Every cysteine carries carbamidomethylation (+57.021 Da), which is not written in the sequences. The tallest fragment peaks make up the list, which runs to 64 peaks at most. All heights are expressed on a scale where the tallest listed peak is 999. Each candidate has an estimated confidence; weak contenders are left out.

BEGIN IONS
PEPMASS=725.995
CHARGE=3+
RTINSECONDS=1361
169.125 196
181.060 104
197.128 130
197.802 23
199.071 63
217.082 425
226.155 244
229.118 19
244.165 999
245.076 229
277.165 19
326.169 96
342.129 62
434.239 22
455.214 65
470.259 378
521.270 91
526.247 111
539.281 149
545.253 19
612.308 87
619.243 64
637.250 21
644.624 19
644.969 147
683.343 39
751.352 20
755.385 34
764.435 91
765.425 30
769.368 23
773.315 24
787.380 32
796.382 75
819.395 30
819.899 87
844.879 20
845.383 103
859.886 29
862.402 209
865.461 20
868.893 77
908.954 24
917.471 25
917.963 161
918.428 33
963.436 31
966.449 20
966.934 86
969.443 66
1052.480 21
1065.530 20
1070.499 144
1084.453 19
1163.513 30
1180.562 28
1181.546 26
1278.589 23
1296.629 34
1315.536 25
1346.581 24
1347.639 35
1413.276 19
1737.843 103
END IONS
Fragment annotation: int(PV) = 197.128; a2 = 217.082; y2-H2O = 226.155; int(VE) = 229.118; y2 = 244.165; b2 = 245.076; int(EPV) = 326.169; b3 = 342.129; int(EPVE) = 455.214; y4 = 470.259; int(PVEEA) = 526.247; y5-H3PO4 = 539.281; y5-H2O = 619.243; y5 = 637.250; y7-H3PO4 = 764.435; y15-H3PO4(2+) = 819.395; y7-NH3 = 845.383; y15-NH3(2+) = 859.886; y7 = 862.402; y8-H3PO4 = 865.461; y17-H3PO4(2+) = 917.471; y8 = 963.436; y17(2+) = 966.449; y10 = 1163.513; y11-H3PO4 = 1180.562
Peptide: DEPVEEAKDAETPKS[+79.9663]PEPK
Probability correct: 98%
Modified residues: phosphorylation on S15
Formula: C89H143N22O39P
Share of listed intensity explained: 63%
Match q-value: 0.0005
Protein: Protein transport protein SEC31 (SMACR_06728, A0A8S8ZL78)
Taxon: Sordaria macrospora

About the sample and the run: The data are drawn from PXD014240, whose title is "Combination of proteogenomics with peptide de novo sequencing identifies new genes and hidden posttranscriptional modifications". The sample is from Sordaria macrospora. Recorded for this sample: strain: R19027 (wild type); genotype: wild type; genome: PRJNA391581; material: mycelium; time: 7 days; medium: BMM liquid medium; method: trypsin digestion, pH 8. The protein sample was treated with trypsin for digestion.